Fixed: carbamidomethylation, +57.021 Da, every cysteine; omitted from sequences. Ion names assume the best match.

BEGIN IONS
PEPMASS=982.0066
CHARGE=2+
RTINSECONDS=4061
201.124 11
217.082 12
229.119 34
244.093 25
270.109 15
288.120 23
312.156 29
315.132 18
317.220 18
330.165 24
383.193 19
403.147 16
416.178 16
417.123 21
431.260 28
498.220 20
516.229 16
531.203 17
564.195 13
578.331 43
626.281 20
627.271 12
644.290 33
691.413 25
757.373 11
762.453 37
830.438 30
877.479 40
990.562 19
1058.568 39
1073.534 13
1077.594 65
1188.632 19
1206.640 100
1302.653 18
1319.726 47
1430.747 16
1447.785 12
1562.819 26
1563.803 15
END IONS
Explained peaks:
m/z 317.22: y3 +GIK
m/z 431.26: y4 +N
m/z 578.33: y5 +F
m/z 691.41: y6 +L
m/z 762.45: y7 +A
m/z 877.48: y8 +D
m/z 990.56: y9 +L
m/z 1077.59: y10 +S
m/z 1206.64: y11 +E
m/z 1319.73: y12 +I
m/z 1447.79: y13 +Q
m/z 1562.82: y14 +D
m/z 229.12: b2 +ID
m/z 330.17: b3 +T
m/z 516.23: b5 +AD
m/z 644.29: b6 +Q
m/z 757.37: b7 +I
m/z 1188.63: y11-H2O
m/z 1430.75: y13-NH3
m/z 312.16: b3-H2O
m/z 383.19: b4-H2O
m/z 498.22: b5-H2O
m/z 626.28: b6-H2O
m/z 627.27: b6-NH3
m/z 201.12: a2
m/z 217.08: internal-DT
m/z 244.09: internal-DQ
m/z 270.11: internal-DTA-H2O
m/z 288.12: internal-DTA
m/z 315.13: internal-ADQ
m/z 403.15: internal-DTAD
m/z 416.18: internal-TADQ
Call: IDTADQIESLDALFNGIK
Match probability: 99%
PTMs: none | Monoisotopic mass: 1961.9946 Da | Backbone bonds with an ion: 14 of 17 | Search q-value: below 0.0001 | Source protein: Transcriptional regulatory protein (FUG_LOCUS507908, A0A4U9EQL6) | Residues: 255-272 | Residues whose order the peaks leave open: I1-D2, G16-K18

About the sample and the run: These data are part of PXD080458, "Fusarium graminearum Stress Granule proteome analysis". This one is from Fusarium graminearum. Sample details: extract: stress granule-enriched fraction. Enzyme used for proteolysis: trypsin. Instrument for these spectra: Q Exactive.